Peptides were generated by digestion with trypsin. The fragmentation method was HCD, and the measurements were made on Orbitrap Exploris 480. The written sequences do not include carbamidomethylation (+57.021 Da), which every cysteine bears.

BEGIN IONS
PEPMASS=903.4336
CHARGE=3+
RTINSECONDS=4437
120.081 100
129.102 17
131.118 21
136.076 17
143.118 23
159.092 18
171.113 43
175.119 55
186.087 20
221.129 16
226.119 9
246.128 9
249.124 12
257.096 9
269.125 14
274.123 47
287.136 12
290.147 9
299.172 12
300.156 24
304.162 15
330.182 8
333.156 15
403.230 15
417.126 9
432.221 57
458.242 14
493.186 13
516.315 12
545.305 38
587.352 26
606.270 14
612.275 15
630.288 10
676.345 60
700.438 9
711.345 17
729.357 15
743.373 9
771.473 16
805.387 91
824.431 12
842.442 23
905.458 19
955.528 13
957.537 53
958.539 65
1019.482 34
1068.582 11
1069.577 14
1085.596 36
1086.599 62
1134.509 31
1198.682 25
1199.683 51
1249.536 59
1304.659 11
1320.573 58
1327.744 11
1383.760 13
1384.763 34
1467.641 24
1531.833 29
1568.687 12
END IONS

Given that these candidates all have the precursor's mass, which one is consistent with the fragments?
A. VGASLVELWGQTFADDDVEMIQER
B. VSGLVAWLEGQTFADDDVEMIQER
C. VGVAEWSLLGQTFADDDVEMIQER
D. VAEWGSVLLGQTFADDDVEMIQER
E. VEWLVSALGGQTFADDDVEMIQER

Option D. Matched ions (b and y): 13 for A, 13 for B, 15 for C, 18 for D and 13 for E.

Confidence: almost certain, 99%
Peak annotations: imm F at 120.081, a2 at 143.118, imm W at 159.092, b2 at 171.113, y1 at 175.119, internal GQ at 186.087, internal TF-CO at 221.129, internal TF at 249.124, y2-NH3 at 287.136, internal LGQ at 299.172, b3 at 300.156, y2 at 304.162, internal ADDD at 417.126, y3 at 432.221, y4 at 545.305, b6-H2O at 612.275, b6 at 630.288, y5 at 676.345, b7-H2O at 711.345, b7 at 729.357, y6 at 805.387, b8-H2O at 824.431, b8 at 842.442, b9 at 955.528, y8 at 1019.482, y9 at 1134.509, y10 at 1249.536, y11 at 1320.573, y12 at 1467.641, y13 at 1568.687